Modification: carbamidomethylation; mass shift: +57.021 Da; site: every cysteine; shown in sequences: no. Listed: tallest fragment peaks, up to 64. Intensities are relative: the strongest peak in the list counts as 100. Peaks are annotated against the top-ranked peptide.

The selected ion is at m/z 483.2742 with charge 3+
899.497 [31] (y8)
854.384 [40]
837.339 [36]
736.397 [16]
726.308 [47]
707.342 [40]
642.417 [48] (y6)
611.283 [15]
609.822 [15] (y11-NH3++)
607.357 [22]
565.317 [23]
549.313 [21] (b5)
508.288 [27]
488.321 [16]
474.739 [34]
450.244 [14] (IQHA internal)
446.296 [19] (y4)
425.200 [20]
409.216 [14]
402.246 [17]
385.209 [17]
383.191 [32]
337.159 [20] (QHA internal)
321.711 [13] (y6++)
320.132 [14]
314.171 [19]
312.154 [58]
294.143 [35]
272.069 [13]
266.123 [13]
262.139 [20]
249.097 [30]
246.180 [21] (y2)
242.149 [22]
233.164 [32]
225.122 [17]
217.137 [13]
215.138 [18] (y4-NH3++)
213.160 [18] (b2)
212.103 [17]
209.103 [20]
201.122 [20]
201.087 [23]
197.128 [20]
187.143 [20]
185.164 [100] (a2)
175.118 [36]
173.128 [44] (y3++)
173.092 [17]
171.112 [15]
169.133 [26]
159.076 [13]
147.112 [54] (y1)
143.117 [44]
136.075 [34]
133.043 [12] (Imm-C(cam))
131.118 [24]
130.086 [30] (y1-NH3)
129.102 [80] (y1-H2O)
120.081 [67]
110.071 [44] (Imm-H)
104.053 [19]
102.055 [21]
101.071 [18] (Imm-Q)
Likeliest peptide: VIQHAPCPVTVVK (99%)
Theoretical neutral mass: 1446.8017 Da; Precursor mass error: -0.6 ppm; Intensity explained: 35%; Cleavages seen: 7 of 12; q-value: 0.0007; Source protein: (thale cress) hypothetical protein (AXX17_At3g48390, A0A384LEC5); Location: 145-157; Organism: Arabidopsis thaliana; Residues whose order the peaks leave open: V1-I2, Q3-A5, P6-C7, P8-V9

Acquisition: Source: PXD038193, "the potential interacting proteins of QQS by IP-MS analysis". In terms of species, the sample is from Arabidopsis thaliana. Recorded for this sample: material: anthers; time: flower stage 12-15; genotype: QQS overexpression (35S:QQS-Flag); extract: anti-FLAG immunoprecipitation. The digestion used trypsin. Fragmentation: HCD; instrument: LTQ.